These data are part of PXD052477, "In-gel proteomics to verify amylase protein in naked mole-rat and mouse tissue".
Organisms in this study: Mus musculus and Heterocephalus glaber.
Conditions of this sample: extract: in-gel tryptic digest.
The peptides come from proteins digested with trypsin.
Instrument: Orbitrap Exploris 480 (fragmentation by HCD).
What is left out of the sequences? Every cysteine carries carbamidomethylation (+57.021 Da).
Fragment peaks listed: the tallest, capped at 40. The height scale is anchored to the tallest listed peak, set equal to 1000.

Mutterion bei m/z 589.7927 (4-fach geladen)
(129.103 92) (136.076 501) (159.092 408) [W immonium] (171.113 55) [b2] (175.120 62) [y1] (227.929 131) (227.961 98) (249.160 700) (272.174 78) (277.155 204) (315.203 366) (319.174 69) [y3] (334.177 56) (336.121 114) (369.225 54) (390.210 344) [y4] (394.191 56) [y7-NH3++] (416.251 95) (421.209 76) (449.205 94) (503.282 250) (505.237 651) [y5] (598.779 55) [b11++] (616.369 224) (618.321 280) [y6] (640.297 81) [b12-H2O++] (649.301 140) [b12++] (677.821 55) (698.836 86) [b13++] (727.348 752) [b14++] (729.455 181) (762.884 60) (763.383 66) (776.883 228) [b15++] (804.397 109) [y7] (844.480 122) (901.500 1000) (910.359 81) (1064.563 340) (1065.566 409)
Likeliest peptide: VASEHSARPTCTVGVWIDAGSR 0.99
Intensity explained: 38%
Backbone bonds with an ion: 11 of 21
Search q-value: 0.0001
Source protein: Cytochrome b-c1 complex subunit 1, mitochondrial (LOC101719627, G5AVL7)
Residues: 59-80
Order not shown by the fragments: V1-A2, S3-C11, G20-S21
Probable co-eluting peptide: IYGDIISTPAK/2 at m/z 589.33, with b2 at 277.155, y3 at 315.203, b3 at 334.177, y4 at 416.251, b4 at 449.205, y5 at 503.282, y6 at 616.369, y7 at 729.455, y8 at 844.480, y9 at 901.500, y10 at 1064.563